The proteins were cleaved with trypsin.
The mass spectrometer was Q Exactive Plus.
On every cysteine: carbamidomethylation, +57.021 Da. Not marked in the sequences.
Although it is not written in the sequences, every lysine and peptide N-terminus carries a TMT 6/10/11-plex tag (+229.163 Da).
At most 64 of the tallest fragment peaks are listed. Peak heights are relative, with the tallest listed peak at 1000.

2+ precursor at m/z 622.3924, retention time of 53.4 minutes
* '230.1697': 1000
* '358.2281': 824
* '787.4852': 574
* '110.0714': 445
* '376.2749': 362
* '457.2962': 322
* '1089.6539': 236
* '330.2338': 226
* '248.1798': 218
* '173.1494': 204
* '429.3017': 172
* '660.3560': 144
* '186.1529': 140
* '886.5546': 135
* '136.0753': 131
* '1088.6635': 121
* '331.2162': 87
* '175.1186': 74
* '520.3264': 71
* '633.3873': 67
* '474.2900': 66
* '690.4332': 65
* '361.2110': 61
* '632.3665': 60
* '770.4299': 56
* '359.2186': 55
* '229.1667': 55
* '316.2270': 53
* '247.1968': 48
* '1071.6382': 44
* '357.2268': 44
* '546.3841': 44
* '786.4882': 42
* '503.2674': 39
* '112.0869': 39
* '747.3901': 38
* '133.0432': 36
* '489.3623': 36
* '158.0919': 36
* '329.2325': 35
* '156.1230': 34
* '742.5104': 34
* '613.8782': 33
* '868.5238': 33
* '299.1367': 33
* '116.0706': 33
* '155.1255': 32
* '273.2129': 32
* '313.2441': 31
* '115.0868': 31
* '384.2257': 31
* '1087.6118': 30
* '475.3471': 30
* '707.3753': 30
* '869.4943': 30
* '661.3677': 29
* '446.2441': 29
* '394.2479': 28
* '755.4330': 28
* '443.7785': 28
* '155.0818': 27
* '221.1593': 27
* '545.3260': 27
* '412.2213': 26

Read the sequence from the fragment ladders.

Charge 2+ and m/z 622.3924 put the neutral mass of the precursor at 1242.770 Da.

y series read C-terminus first; origin at water plus a proton (19.018):
y1 376.2749: +357.2571 = K(+229.16)
y2 489.3623: +113.0874 = L/I
y3 546.3841: +57.0218 = G
y5 690.4332: +144.0491 = perhaps G + S (order unknown)
y6 787.4852: +97.0520 = P
y7 886.5546: +99.0694 = V
Between the last y ion and the whole peptide (MH+): 357.22 = Q with the terminal +229.16

Starting from a proton (1.007), the b series reads from the N-terminus:
b1 358.2281: +357.2208 = Q with the terminal +229.16
b2 457.2962: +99.0681 = V
b ion 755.4330: +298.1368 = residues left unassigned
Subtracting water and the last b ion from MH+: 470.33 = perhaps K(+229.16) + L/I (order unknown)

So far the sequence reads QVP[gap 144.0491]GLK, with masses in place of the unread parts. L is written for L/I.

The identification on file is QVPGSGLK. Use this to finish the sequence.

Gap 144.0491 -> GS (144.053)
The whole peptide comes to 1242.770 Da, against 1242.770 measured.

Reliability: firm
Labelled peaks: 155.0818 internal PG, 230.1697 cleaved tag, 299.1367 internal PGSG, 330.2338 a1, 358.2281 b1, 376.2749 y1, 394.2479 y6++, 412.2213 internal PGSGL, 429.3017 a2, 443.7785 y7++, 457.2962 b2, 489.3623 y2, 546.3841 y3, 613.8782 precursor-NH3++, 690.4332 y5, 755.4330 b6, 787.4852 y6, 886.5546 y7